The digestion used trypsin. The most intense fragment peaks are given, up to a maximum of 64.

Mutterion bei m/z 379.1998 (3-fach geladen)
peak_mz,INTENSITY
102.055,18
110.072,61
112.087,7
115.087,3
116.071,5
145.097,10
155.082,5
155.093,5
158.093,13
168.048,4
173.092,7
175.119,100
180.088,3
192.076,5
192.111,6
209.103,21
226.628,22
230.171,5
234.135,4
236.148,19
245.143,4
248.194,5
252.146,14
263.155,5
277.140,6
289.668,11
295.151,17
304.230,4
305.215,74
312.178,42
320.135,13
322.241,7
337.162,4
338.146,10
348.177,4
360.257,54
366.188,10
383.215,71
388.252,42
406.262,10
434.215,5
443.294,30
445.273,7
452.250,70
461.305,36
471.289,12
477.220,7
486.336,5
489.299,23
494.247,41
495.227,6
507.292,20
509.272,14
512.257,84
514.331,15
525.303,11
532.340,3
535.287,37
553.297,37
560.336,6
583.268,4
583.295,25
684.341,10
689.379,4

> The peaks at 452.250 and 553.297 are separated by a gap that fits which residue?
Gap: 101.047 | Match: threonine (T) | Residue mass: 101.048

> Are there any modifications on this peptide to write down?
Yes. Modification(s): a TMTpro tag on the N-terminus and oxidation on M1.

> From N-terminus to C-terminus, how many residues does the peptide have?
Number of residues: 7.

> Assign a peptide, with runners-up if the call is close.
- [+304.2071]-M[+15.9949]TAEAHR - 0.99

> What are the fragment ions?
102.055 immonium E; 110.072 immonium H; 112.087 immonium R-NH3; 145.097 int. TA-CO; 155.082 int. TA-H2O; 158.093 y1-NH3; 173.092 int. TA; 175.119 y1; 192.111 y3^2; 209.103 int. AH; 295.151 y2-NH3; 305.215 tag ion; 312.178 y2; 320.135 int. EAH-H2O; 338.146 int. EAH; 366.188 y3-NH3; 383.215 y3; 452.250 b1; 489.299 b2-CH4SO; 494.247 y4-H2O; 495.227 y4-NH3; 512.257 y4; 525.303 a2; 535.287 b2-H2O; 553.297 b2; 560.336 b3-CH4SO; 583.295 y5; 684.341 y6; 689.379 b4-CH4SO

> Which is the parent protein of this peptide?
Exocyst complex component 3 (EXOC3, O60645), residues 594 to 600.

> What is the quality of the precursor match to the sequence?
By calculation the m/z is 379.1998, which means an error of -0.1 ppm.